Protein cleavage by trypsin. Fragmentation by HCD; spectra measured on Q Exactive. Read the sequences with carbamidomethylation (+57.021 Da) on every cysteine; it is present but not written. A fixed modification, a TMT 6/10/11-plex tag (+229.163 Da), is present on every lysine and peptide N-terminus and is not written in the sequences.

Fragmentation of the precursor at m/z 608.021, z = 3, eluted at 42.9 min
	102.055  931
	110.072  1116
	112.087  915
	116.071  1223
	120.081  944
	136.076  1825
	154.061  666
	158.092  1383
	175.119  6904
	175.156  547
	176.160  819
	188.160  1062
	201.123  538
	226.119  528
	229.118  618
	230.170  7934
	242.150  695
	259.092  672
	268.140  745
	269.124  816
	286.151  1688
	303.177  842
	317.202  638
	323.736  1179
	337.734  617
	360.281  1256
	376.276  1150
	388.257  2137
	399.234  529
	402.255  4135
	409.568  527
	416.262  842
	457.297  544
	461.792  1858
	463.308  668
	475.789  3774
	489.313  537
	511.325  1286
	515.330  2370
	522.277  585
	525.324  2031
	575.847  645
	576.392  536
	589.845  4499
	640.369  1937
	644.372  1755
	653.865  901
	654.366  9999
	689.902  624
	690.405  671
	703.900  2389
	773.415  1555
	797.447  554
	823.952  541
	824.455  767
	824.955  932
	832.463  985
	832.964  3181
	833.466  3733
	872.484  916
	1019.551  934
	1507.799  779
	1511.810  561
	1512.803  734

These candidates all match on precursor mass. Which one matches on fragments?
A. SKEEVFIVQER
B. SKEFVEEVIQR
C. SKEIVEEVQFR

Candidate B.

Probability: 0.99
Annotation:
- 175.12: y1
- 303.18: y2
- 416.26: y3
- 515.33: y4
- 644.37: y5
- 773.42: y6
- 872.48: y7
- 1019.55: y8
- 317.20: b1
- 337.73: b2(2+)
- 402.26: b3(2+)
- 475.79: b4(2+)
- 525.32: b5(2+)
- 589.85: b6(2+)
- 654.37: b7(2+)
- 703.90: b8(2+)
- 158.09: y1-NH3
- 286.15: y2-NH3
- 399.23: y3-NH3
- 201.12: internal VE-CO
- 229.12: internal VE
- 242.15: internal IQ
- 259.09: internal EE
- 102.06: imm. E
- 112.09: imm. R-NH3
- 120.08: imm. F
- 230.17: tag ion